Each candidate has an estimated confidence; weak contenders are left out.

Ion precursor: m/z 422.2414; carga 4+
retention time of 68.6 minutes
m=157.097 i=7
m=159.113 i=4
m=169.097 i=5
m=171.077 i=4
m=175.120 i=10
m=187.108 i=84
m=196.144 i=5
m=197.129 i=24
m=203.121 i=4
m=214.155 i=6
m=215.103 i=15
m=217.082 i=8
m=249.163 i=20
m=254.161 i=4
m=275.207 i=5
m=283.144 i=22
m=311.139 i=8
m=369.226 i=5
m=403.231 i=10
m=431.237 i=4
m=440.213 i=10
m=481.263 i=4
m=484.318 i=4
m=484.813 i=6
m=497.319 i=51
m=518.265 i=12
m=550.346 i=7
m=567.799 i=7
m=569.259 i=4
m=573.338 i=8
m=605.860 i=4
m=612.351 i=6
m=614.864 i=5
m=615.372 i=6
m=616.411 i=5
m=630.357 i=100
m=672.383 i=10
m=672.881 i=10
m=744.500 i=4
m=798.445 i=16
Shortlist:
- QITDENQIKELVKK (confidence 90%)
Monoisotopic mass: 1684.9359 Da; Precursor mass error: +0.3 ppm; Matched intensity: 15%; Cleavages seen: 6 of 13; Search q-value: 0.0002; Protein's organism: Aquifex aeolicus; Neutral mass: 1684.936 Da; Order not shown by the fragments: Q1-T3, N6-I8, E10-V12
Fragment assignments:
214.155 a2+
275.207 y2+
440.213 b4-H2O+
484.318 y8-H2O++
484.813 y8-NH3++
550.346 y9++
569.259 b5-H2O+
605.860 y10-H2O++
614.864 y10++
616.411 y5+
672.383 y11++
672.881 y11++ isotope
744.500 y6+

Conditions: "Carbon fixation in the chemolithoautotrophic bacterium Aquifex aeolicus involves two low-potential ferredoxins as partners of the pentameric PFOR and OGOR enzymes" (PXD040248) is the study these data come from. Biological source: Aquifex aeolicus. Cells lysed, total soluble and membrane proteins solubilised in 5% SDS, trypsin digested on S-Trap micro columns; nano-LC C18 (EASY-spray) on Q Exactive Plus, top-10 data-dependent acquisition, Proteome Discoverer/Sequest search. Recorded for this sample: strain: VF5; material: cells; medium: SME mineral medium with H2/CO2 and thiosulfate; time: late exponential phase; extract: soluble fraction. Enzyme used for proteolysis: trypsin. The data were collected using HCD fragmentation.